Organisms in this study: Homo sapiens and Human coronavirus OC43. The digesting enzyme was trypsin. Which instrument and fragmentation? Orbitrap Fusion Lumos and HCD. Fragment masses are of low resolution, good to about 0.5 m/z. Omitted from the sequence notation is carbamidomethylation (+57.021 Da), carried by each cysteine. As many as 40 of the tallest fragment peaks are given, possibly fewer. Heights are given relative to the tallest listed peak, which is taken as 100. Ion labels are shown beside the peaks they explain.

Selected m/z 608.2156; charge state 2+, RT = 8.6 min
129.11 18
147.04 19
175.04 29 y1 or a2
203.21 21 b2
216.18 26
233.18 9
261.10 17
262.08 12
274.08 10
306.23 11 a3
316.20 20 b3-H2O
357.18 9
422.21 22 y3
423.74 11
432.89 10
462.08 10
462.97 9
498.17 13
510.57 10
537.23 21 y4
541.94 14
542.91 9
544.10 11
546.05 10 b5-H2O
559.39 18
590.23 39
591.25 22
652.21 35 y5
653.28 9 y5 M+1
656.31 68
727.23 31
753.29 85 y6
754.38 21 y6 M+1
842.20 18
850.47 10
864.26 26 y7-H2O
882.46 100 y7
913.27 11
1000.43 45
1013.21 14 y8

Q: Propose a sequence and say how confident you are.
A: DSMETDDCSR (confidence 99%)